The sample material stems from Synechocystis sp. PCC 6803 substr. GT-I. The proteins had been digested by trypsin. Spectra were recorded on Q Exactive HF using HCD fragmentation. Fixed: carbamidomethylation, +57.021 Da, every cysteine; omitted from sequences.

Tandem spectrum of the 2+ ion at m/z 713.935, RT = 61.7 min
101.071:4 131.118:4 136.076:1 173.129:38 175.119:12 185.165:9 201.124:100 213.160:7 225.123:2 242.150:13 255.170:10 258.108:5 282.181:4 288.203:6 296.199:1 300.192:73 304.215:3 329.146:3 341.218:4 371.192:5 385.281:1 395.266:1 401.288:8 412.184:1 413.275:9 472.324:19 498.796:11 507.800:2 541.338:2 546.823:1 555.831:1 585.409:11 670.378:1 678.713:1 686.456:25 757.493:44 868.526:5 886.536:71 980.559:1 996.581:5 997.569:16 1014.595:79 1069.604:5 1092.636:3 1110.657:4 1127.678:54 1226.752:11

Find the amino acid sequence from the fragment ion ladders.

The neutral mass of the precursor (m/z 713.935, 2+) is 1425.855 Da.

Reading the y ions from the C-terminus, with water plus a proton (19.018) as the start:
y1 175.119: +156.101 = R
y2 288.203: +113.084 = L/I
y3 401.288: +113.085 = L/I
y4 472.324: +71.036 = A
y5 585.409: +113.085 = L/I
y6 686.456: +101.047 = T
y7 757.493: +71.037 = A
y8 886.536: +129.043 = E
y9 1014.595: +128.059 = Q
y10 1127.678: +113.083 = L/I
y11 1226.752: +99.074 = V
Step from the final y ion to the whole peptide (MH+): 200.11 = perhaps L/I + S, or T + V (order unknown)

Start at 1.007 (a proton) and follow the b series from the N-terminus:
b2 201.124: +200.117 = perhaps L/I + S, or T + V (order unknown)
b3 300.192: +99.068 = V
b4 413.275: +113.083 = L/I
b5 541.338: +128.063 = Q
b6 670.378: +129.040 = E

What the steps support is <gap 200.117>VLQEATLALLR; they leave the rest open. I and L are not distinguished.

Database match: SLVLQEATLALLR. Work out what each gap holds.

The gap of 200.117 is SL, calculated 200.116.
Total: 1425.856 Da calculated, 1425.855 Da from the precursor.

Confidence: high
Matched peaks: 175.119 (y1); 288.203 (y2); 401.288 (y3); 472.324 (y4); 585.409 (y5); 686.456 (y6); 757.493 (y7); 886.536 (y8); 1014.595 (y9); 507.800 (y9++); 1127.678 (y10); 1226.752 (y11); 201.124 (b2); 300.192 (b3); 413.275 (b4); 541.338 (b5); 670.378 (b6); 868.526 (y8-H2O); 996.581 (y9-H2O); 997.569 (y9-NH3); 498.796 (y9-H2O++); 1110.657 (y10-NH3); 555.831 (y10-NH3++); 282.181 (b3-H2O); 395.266 (b4-H2O); 173.129 (a2); 385.281 (a4); 185.165 (internal LV-CO); 213.160 (internal LV); 242.150 (internal LQ); 258.108 (internal QE); 329.146 (internal QEA); 341.218 (internal VLQ); 371.192 (internal LQE); 101.071 (Q immonium)